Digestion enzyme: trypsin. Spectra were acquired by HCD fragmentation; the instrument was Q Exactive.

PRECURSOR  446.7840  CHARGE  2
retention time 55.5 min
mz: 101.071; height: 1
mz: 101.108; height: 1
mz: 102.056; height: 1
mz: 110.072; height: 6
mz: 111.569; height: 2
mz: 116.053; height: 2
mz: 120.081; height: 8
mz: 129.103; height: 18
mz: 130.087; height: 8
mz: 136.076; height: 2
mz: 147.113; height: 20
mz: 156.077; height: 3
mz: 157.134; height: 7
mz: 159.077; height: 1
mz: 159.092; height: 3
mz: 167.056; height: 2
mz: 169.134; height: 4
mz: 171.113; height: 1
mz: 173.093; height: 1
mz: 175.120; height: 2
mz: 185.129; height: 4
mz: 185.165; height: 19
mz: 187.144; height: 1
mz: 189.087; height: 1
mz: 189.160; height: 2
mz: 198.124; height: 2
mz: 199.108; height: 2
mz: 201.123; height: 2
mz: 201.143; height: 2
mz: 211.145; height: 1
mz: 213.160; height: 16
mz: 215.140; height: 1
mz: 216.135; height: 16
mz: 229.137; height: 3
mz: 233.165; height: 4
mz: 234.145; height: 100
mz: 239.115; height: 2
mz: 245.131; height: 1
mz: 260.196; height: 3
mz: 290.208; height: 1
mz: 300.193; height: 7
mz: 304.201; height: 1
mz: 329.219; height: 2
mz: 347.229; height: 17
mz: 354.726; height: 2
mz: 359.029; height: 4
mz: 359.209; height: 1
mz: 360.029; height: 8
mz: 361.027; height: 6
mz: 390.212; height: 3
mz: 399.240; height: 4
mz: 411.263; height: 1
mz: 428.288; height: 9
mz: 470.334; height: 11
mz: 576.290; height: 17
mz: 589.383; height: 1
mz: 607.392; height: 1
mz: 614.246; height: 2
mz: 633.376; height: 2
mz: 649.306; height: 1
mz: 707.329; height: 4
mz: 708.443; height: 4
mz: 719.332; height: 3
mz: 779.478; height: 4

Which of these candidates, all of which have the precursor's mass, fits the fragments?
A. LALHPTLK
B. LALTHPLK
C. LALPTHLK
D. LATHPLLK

D, LATHPLLK.

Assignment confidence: 0.99
Peaks accounted for:
- 101.108: K immonium
- 110.072: H immonium
- 129.103: y1-H2O
- 130.087: y1-NH3
- 147.113: y1
- 157.134: a2
- 185.129: b2
- 260.196: y2
- 304.201: y5^2
- 354.726: y6^2
- 470.334: y4
- 607.392: y5
- 633.376: b6
- 708.443: y6
- 779.478: y7